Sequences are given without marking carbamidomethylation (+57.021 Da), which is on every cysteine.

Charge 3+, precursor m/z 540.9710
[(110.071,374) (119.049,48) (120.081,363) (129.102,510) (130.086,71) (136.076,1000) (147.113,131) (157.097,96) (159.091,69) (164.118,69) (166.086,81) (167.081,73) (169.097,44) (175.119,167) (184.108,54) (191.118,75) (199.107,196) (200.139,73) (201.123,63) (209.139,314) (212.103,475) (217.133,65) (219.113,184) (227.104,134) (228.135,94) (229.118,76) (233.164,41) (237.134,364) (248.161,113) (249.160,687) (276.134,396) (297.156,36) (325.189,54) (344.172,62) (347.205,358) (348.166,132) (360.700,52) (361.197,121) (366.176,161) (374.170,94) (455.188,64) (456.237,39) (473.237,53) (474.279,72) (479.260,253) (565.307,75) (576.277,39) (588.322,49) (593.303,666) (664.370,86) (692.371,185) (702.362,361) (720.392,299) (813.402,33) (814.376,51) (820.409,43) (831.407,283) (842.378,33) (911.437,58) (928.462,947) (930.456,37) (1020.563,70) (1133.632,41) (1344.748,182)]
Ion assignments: 120.081: imm. F, 129.102: y1-H2O+, 130.086: y1-NH3+, 136.076: imm. Y, 147.113: y1+, 248.161: y2+, 249.160: a2+, 325.189: IPN internal, 360.700: y6++, 374.170: PFE internal, 473.237: PFEV internal, 664.370: y12-NH3++, 720.392: y6+, 1020.563: y9+, 1344.748: y12+
Interpretation: YIPNLTAKPFEVTK
ID confidence: 0.90
Competing matches: none
Chemical formula: C77H121N17O21; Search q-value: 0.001; Residues the ladder does not order: Y1-I2, P3-L5, T6-K8, P9-V12

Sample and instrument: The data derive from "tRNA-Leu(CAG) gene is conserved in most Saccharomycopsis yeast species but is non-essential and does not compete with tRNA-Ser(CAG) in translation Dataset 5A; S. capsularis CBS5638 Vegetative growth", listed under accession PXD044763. The sample was obtained from Saccharomycopsis capsularis. Conditions of this sample: strain: CBS5638; material: cells; time: 3 days (vegetative growth); medium: YPD agar. enzyme=trypsin. Recorded on Q Exactive. Multiply charged fragments may be listed at their singly charged m/z, since the data were charge-deconvoluted.